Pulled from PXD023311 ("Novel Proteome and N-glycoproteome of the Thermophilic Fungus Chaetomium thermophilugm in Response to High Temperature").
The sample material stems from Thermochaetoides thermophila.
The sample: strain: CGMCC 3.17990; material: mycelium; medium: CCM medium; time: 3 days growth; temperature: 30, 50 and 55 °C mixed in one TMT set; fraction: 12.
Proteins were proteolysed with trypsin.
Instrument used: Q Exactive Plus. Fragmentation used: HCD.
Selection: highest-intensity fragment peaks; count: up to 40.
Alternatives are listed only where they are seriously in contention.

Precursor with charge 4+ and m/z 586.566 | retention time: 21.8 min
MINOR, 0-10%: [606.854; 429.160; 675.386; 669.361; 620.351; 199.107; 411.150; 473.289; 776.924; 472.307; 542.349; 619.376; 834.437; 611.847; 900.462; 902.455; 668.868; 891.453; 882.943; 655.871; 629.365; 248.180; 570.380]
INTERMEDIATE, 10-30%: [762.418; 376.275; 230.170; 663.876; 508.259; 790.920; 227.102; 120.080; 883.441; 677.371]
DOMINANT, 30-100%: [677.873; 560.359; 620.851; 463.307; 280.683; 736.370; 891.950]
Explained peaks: 677.873 -> b7++, 560.359 -> y3, 620.851 -> b6++, 463.307 -> y2, 280.683 -> y3++, 736.370 -> b4, 891.950 -> b11++, 762.418 -> y5, 376.275 -> y1, 230.170 -> cleaved tag, 508.259 -> b2, 790.920 -> b9++, 227.102 -> internal PE, 120.080 -> immonium F, 883.441 -> b5, 429.160 -> internal PESD, 675.386 -> y4, 669.361 -> b7-NH3++, 199.107 -> internal PE-CO, 472.307 -> internal K[+229.1629]N, 542.349 -> y3-H2O, 619.376 -> internal FK[+229.1629]N, 834.437 -> b10++, 611.847 -> b6-H2O++, 668.868 -> b7-H2O++, 891.453 -> y6, 882.943 -> b11-H2O++
Best match: [+229.1629]-YDLDFK[+229.1629]NPESDPSK[+229.1629] at M+1
Match probability: 99%
Modifications: a TMT 6/10/11-plex tag on the N-terminus, a TMT 6/10/11-plex tag on K6 and a TMT 6/10/11-plex tag on K14
Formula: C97[13C]12H167N20[15N]3O33
Calculated monoisotopic mass: 2341.2410 Da
Matched intensity: 87%
Backbone bonds with an ion: 11 of 13
Stretches of unproven order: Y1-D2, L3-D4